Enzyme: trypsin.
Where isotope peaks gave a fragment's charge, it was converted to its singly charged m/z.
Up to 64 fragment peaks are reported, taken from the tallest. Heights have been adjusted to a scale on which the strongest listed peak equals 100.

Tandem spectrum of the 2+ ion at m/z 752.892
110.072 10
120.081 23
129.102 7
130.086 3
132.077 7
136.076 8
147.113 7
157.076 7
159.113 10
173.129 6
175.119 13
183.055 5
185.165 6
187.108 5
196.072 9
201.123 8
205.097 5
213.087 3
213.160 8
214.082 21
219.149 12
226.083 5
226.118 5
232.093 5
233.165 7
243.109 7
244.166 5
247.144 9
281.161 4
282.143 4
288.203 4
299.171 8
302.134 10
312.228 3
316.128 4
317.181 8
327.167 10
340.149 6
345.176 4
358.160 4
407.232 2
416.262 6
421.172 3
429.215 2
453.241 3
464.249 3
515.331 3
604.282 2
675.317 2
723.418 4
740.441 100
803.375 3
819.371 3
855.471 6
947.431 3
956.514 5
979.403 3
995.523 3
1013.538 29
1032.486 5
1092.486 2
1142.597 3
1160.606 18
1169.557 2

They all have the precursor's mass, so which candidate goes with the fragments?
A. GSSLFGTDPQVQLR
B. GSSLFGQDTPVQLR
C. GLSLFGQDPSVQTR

It is A, GSSLFGTDPQVQLR. How many b and y ions match? 11 for A, 9 for B and 1 for C.

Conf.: almost certain, 99%
Peak labels:
| m/z | ion |
|---|---|
| 740.441 | y6+ |
| 1013.538 | y9+ |
| 120.081 | imm(F) |
| 214.082 | b3-H2O+ |
| 1160.606 | y10+ |
| 175.119 | y1+ |
| 327.167 | b4-H2O+ |
| 201.123 | int(SL) |
| 317.181 | a4+ |
| 173.129 | int(SL-CO) |
| 416.262 | y3+ |
| 855.471 | y7+ |
| 232.093 | b3+ |
| 956.514 | y8+ |
| 205.097 | int(FG) |
| 226.118 | int(PQ) |
| 345.176 | b4+ |
| 723.418 | y6-NH3+ |
| 288.203 | y2+ |
| 995.523 | y9-H2O+ |
| 1142.597 | y10-H2O+ |
| 421.172 | int(FGTD) |
| 515.331 | y4+ |
| 213.087 | int(DP) |